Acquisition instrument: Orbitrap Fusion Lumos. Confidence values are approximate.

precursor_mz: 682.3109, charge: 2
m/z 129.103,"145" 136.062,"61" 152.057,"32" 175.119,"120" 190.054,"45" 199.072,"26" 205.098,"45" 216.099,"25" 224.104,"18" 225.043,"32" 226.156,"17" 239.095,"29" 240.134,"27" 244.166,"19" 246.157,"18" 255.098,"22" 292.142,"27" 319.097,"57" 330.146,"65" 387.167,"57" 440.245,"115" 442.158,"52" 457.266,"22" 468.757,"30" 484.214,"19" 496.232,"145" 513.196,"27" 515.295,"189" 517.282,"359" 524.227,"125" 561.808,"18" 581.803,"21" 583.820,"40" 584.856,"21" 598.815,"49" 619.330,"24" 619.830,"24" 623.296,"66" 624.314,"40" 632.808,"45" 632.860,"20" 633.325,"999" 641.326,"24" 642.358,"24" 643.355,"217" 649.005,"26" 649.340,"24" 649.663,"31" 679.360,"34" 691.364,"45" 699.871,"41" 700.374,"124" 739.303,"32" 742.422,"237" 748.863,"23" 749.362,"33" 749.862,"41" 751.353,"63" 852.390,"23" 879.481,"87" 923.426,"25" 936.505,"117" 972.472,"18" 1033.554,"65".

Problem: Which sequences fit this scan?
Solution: S(ph)YPGHVQPATAR (prob. 99%)

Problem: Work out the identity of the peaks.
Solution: 175.119 (y1), 246.157 (y2), 292.142 (internal PGH), 330.146 (b3-H3PO4), 387.167 (b4-H3PO4), 440.245 (y8++), 468.757 (y9++), 515.295 (y5), 517.282 (y10++), 524.227 (b5-H3PO4), 598.815 (y11++), 623.296 (b6-H3PO4), 633.325 (precursor-H3PO4++), 643.355 (y6), 742.422 (y7), 751.353 (b7-H3PO4), 879.481 (y8), 936.505 (y9), 1033.554 (y10)